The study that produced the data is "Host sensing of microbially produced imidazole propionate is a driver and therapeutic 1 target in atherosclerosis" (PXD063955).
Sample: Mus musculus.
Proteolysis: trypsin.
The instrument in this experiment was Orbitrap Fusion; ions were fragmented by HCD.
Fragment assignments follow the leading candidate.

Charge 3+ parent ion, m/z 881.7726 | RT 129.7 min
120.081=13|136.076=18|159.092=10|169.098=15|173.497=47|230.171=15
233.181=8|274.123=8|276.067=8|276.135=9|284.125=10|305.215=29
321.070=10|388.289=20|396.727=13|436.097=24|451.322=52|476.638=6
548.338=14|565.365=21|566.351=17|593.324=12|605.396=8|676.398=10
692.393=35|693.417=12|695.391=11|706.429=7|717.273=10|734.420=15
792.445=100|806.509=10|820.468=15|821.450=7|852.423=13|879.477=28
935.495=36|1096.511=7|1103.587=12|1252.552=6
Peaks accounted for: 451.322 y1 | 566.351 y2 | 695.391 y3 | 792.445 y4 | 396.727 y4^2 | 879.477 y5 | 820.468 b4 | 935.495 b5 | 1103.587 b7 | 548.338 y2-H2O | 169.098 int. PA | 274.123 int. LC(+57.02) | 276.067 int. C(+57.02)D | 284.125 int. DPA | 321.070 int. C(+57.02)C(+57.02) | 436.097 int. C(+57.02)C(+57.02)D | 717.273 int. PALC(+57.02)C(+57.02)D | 734.420 int. WK(+304.21)D | 821.450 int. SWK(+304.21)D | 159.092 imm. W | 305.215 tag ion
Proposed sequence: NSWK(+304.21)DPALC(+57.02)C(+57.02)DLSPEDK(+304.21) [confident]
Chemical formula: C101[13C]14H181N25[15N]4O37S2 | Theoretical neutral mass: 2642.2966 Da | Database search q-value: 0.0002 | Measured neutral mass: 2642.296 Da | Residues the ladder does not order: N1-K4, P6-A7, L8-L12